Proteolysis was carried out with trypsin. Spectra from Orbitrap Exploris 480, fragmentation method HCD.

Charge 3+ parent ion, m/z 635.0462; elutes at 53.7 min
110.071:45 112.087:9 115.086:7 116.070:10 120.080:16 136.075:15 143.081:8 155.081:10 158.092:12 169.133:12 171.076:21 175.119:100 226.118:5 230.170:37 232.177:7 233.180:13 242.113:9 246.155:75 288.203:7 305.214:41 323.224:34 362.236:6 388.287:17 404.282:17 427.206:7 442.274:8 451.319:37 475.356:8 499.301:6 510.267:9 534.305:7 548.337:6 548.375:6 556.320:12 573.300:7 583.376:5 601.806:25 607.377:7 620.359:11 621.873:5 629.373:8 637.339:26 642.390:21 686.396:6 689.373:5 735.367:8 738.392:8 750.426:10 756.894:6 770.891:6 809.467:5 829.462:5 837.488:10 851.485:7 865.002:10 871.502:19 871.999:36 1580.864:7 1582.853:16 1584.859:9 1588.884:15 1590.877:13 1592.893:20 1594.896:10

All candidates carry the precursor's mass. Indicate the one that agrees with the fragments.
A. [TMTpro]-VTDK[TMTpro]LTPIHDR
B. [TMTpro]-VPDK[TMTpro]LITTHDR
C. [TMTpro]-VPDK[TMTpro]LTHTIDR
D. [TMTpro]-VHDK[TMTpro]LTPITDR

Answer A: [TMTpro]-VTDK[TMTpro]LTPIHDR.

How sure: 99%
Annotation:
| m/z | ion |
|---|---|
| 110.071 | H immonium |
| 112.087 | R-NH3 immonium |
| 158.092 | y1-NH3 |
| 175.119 | y1 |
| 305.214 | cleaved tag |
| 404.282 | b1 |
| 427.206 | y3 |
| 583.376 | b5^2 |
| 620.359 | b3 |
| 629.373 | prec-NH3^3 |
| 637.339 | y5 |
| 642.390 | y8^2 |
| 738.392 | y6 |
| 750.426 | y10^2 |
| 851.485 | y7 |
| 865.002 | b10^2 |